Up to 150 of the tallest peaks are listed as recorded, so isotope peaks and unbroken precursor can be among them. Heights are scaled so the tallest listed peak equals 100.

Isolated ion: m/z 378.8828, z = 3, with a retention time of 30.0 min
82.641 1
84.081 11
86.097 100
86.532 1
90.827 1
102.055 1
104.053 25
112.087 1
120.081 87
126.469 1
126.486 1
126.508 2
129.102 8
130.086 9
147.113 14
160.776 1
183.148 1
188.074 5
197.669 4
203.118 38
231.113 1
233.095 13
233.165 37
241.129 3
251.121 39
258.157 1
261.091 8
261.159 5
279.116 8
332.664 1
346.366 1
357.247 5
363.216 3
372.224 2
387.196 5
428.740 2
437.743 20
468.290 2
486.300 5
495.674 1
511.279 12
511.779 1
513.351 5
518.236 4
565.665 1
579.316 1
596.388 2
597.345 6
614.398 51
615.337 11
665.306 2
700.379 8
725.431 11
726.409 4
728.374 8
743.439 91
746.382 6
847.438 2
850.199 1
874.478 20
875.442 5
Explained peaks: y_1 +K (147.113) | y_3 +PL (357.247) | y_4 +R (513.351) | y_5 +T (614.398) | y_6 +E (743.439) | y_6(2+) (372.224) | y_7 +M (874.478) | y_7(2+) (437.743) | y_8(2+) +F (511.279) | b_2 +LF (261.159) | b_7 (875.442) | y_1-H2O (129.102) | y_1-NH3 (130.086) | y_5-H2O (596.388) | y_6-H2O (725.431) | y_6-NH3 (726.409) | y_6-H2O(2+) (363.216) | y_7-H2O(2+) (428.740) | a_2 (233.165) | internal ME-CO (233.095) | internal FM-CO (251.121) | internal TR (258.157) | internal ME (261.091) | internal FM (279.116) | internal ETR (387.196) | internal TRPL (468.290) | internal METR (518.236) | Imm-K-NH3 (84.081) | Imm-L/I (86.097) | Imm-E (102.055) | Imm-M (104.053) | Imm-R-NH3 (112.087) | Imm-F (120.081) | y_8(2+) isotope (511.779)
Peptide: LFMETRPLK, firm, 99%
Mods: none | Theoretical neutral mass: 1133.6267 Da | Precursor mass error: -0.1 ppm | Explained intensity: 85% | Bonds covered: 8 of 8 | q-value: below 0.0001 | Observed mass: 1133.627 Da | Order not fixed by the main ion series: none

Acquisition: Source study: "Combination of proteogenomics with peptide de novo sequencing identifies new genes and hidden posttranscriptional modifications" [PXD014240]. Sample species: Sordaria macrospora. enzyme=trypsin.